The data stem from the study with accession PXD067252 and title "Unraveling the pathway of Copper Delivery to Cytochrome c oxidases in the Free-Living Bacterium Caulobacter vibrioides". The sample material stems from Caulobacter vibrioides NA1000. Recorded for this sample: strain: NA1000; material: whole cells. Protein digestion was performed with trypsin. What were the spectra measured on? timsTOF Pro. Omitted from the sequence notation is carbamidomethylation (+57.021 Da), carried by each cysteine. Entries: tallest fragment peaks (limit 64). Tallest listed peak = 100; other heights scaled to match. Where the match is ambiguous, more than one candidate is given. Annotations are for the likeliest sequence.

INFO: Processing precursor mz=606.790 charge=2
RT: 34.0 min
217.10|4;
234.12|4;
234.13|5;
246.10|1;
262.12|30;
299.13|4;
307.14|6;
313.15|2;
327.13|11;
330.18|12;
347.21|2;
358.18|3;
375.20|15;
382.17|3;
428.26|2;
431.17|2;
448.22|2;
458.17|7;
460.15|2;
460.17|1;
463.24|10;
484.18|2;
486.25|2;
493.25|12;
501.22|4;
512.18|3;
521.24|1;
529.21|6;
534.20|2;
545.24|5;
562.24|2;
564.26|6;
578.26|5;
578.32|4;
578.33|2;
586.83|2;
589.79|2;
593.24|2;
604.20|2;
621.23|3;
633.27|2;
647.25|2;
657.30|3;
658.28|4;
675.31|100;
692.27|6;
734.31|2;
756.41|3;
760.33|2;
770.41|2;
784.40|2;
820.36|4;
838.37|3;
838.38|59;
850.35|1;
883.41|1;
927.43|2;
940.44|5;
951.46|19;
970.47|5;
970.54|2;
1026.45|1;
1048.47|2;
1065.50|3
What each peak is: 234.13 a2, 262.12 b2, 327.13 int(PDN), 347.21 a3, 358.18 b3-NH3, 375.20 b3, 458.17 int(PDNM), 463.24 y4, 521.24 b4-NH3, 529.21 int(PDNMA), 578.26 y5, 657.30 y6-H2O, 658.28 y6-NH3, 675.31 y6, 820.36 y7-H2O, 838.38 y7, 951.46 y8, 1065.50 y9
Top candidate: FNIYPDNMAK, probability 99%
Share of listed intensity explained: 67% | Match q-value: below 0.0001 | Protein match: Adenylosuccinate lyase (CCNA_02572, A0A0H3CCG5) | Taxon: Caulobacter vibrioides | Order taken from the database: N7-K10